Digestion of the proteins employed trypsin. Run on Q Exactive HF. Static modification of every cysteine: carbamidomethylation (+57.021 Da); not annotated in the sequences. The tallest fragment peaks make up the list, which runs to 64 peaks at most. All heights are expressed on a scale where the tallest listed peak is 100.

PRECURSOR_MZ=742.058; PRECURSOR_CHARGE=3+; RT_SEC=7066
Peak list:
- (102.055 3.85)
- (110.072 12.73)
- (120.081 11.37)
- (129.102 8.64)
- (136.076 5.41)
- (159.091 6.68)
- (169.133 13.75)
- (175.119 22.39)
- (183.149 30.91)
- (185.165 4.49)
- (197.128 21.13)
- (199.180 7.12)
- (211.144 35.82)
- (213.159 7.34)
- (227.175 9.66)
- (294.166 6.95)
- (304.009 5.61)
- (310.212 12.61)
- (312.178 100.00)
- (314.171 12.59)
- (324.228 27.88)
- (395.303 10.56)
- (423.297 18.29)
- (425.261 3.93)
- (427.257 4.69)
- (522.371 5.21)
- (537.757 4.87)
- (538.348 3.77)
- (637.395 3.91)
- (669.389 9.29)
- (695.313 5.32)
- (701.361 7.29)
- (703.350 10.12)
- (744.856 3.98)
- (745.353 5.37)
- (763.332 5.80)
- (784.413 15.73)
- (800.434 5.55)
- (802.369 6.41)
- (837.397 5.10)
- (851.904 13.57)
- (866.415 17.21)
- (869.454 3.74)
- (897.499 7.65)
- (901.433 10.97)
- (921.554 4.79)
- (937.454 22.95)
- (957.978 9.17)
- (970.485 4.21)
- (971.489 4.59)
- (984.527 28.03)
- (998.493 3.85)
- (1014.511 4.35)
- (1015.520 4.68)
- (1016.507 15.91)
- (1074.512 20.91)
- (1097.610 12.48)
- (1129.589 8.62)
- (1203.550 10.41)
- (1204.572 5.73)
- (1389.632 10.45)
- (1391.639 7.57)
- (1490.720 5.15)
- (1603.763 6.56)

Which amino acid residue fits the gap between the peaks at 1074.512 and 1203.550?
A difference of 129.038 is observed; it matches glutamate (E), residue mass 129.043.

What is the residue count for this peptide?
18 residues.

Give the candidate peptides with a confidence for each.
VPLLVVDVWEHAYYIDHR (confidence 99%)

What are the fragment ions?
312.178 y2+
211.144 int. PL
183.149 int. PL-CO
324.228 int. PLL
937.454 y7+
175.119 y1+
197.128 b2+
1074.512 y8+
423.297 b4+
866.415 y6+
169.133 a2+
851.904 y13++
110.072 immonium H
310.212 b3+
314.171 int. VVD
901.433 y14++
395.303 a4+
1389.632 y10+
1203.550 y9+
703.350 y5+
227.175 int. LL
957.978 y15++
213.159 int. LV
199.180 int. LL-CO
294.166 y2-H2O+
159.091 immonium W
802.369 y12++
136.076 immonium Y
745.353 y11++ isotope
695.313 y10++
522.371 b5+
537.757 y8++
427.257 int. LVVD
185.165 int. LV-CO
1014.511 y16++
744.856 y11++
637.395 int. PLLVVD
102.055 immonium E

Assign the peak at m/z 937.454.
Assignment for m/z 937.454: y7+, i.e. the last 7 residues (AYYIDHR), charge 1+.

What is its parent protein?
Superoxide dismutase (sodF, A0AAI8MN44), residues 150 to 167.

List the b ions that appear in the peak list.
b2, b3, b4 and b5.